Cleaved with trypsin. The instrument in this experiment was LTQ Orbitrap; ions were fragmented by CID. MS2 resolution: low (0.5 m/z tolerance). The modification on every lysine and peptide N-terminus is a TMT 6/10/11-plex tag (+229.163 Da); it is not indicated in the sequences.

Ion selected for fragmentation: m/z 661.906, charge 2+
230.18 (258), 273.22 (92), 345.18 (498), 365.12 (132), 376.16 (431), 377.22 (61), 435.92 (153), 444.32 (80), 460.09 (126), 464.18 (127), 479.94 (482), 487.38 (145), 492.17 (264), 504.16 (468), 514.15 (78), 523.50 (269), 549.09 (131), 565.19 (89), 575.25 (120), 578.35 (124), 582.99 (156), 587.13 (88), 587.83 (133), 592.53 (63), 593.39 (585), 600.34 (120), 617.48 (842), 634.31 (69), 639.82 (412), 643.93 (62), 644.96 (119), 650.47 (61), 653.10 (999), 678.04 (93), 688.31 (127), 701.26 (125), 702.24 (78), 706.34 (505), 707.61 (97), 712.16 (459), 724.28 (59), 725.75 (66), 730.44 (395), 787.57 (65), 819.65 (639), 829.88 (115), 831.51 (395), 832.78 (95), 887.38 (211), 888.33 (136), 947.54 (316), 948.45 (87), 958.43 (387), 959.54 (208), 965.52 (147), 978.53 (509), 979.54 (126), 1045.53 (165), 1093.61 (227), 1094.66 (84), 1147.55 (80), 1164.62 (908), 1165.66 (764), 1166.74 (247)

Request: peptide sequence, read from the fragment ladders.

Charge 2+ and m/z 661.906 put the neutral mass of the precursor at 1321.797 Da.

y series, C-terminal end first, starting from the mass of water plus a proton (19.018):
y1 376.16: +357.14 = K(+229.16)
y2 504.16: +128.00 = Q
y3 617.48: +113.32 = L/I
y4 730.44: +112.96 = L/I
y5 831.51: +101.07 = T
y6 978.53: +147.02 = F
MH+ exceeds the last y ion by 344.27, corresponding to D with the terminal +229.16

b series, N-terminal residue first, counted from a proton (1.007):
b1 345.18: +344.17 = D with the terminal +229.16
b2 492.17: +146.99 = F
b3 593.39: +101.22 = T
b4 706.34: +112.95 = L/I
b5 819.65: +113.31 = L/I
b6 947.54: +127.89 = Q
Mass difference, last b ion to MH+ minus H2O: 357.25 = K(+229.16)

DFTILQK is the matched peptide, and its calculated mass is 1321.801 Da. Note that the steps do not separate L from I.

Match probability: 99%
Peak labels:
- y1, 376.16
- y2, 504.16
- y3, 617.48
- y4, 730.44
- y5, 831.51
- y6, 978.53
- b1, 345.18
- b2, 492.17
- b3, 593.39
- b4, 706.34
- b5, 819.65
- b6, 947.54
- y3-NH3, 600.34
- b3-H2O, 575.25
- b4-H2O, 688.31
- a2, 464.18
- a3, 565.19
- precursor-H2O 2+, 653.10
- y1 isotope, 377.22
- b6 isotope, 948.45
- y6 isotope, 979.54